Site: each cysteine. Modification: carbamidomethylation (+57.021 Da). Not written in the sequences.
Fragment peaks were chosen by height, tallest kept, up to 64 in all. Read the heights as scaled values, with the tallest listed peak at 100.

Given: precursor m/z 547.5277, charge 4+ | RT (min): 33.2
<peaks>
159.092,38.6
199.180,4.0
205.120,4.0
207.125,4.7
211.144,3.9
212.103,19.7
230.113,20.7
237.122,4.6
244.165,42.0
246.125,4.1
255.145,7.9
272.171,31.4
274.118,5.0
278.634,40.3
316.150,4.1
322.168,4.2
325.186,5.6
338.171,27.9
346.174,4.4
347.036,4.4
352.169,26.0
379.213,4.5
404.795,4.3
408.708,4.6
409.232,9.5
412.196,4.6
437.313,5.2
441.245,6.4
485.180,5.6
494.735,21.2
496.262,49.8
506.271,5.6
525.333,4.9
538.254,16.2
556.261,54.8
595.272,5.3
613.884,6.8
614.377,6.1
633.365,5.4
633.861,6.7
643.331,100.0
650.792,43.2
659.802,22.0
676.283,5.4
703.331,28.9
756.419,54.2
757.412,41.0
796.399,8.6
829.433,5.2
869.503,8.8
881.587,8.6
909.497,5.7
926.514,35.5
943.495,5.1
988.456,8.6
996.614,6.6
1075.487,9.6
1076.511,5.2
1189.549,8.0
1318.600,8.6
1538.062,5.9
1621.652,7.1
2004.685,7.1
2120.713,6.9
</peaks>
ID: RFHDFLGDSWGILFSHPR
Probability: 99%
Close rivals: n/a
PTMs: none
Calculated monoisotopic mass: 2186.0810 Da
Precursor mass error: +0.3 ppm
From protein: Peroxiredoxin-6 (PRDX6, P30041)
Location: 24-41
Residues whose order the peaks leave open: R1-D4, G7-D8, P17-R18
Matched peaks: 272.171 (y2), 409.232 (y3), 205.120 (y3++), 496.262 (y4), 643.331 (y5), 322.168 (y5++), 756.419 (y6), 869.503 (y7), 926.514 (y8), 556.261 (b4), 278.634 (b4++), 703.331 (b5), 352.169 (b5++), 408.708 (b6++), 988.456 (b8), 494.735 (b8++), 1075.487 (b9), 538.254 (b9++), 1318.600 (b11), 659.802 (b11++), 255.145 (y2-NH3), 909.497 (y8-NH3), 650.792 (b11-H2O++), 246.125 (internal SW-CO), 274.118 (internal SW), 159.092 (imm. W)

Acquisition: Sample origin: Homo sapiens. Fragmentation | HCD.